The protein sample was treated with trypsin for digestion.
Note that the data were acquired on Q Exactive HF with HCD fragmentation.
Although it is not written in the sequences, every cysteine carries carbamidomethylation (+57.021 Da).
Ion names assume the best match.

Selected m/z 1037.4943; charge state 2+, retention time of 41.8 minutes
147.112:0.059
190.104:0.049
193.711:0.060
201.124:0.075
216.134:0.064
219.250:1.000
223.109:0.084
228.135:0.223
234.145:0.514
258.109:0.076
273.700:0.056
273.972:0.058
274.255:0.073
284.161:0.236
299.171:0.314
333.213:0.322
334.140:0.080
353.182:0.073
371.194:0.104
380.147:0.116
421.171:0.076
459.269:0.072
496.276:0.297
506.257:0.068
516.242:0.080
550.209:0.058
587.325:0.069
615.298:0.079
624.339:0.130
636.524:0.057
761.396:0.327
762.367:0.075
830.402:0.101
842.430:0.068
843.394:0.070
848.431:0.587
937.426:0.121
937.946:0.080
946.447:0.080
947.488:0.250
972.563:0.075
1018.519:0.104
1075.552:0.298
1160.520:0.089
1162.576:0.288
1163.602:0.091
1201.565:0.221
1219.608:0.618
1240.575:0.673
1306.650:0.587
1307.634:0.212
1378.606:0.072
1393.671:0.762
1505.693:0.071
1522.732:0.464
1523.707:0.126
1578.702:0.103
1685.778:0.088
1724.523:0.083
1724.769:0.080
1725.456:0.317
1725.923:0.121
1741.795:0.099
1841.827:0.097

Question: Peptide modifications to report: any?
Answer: The answer is no.

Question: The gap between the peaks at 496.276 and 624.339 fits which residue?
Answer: The difference is 128.063, which corresponds to glutamine (Q), residue mass 128.059.

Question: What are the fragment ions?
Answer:
147.112: y1 +K
234.145: y2 +S
333.213: y3 +V
496.276: y4 +Y
624.339: y5 +Q
761.396: y6 +H
848.431: y7 +S
947.488: y8 +V
1018.519: y9 +A
1075.552: y10 +G
1162.576: y11 +S
1219.608: y12 +G
1306.650: y13 +S
1393.671: y14 +S
1522.732: y15 +E
1685.778: y16 +Y
843.394: y16^2
937.426: y18^2 +TS
201.124: b2 +LS
1578.702: b16
216.134: y2-H2O
1505.693: y15-NH3
284.161: b3-H2O
371.194: b4-H2O
228.135: GAV internal
380.147: SYE internal

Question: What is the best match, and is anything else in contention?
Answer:
#1 LSTSYESSGSGAVSHQYVSK (very strong, 99%)

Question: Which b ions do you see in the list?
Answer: b2 and b16.

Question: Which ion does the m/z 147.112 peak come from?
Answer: Identity of m/z 147.112: y1 - the last residue (K), charge 1+.

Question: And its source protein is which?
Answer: Cuticular protein 76Bd, isoform C (Cpr76Bd, M9PFX4), residues 654 to 673.

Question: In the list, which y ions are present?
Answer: y1, y2, y3, y4, y5, y6, y7, y8, y9, y10, y11, y12, y13, y14, y15, y16 and y18.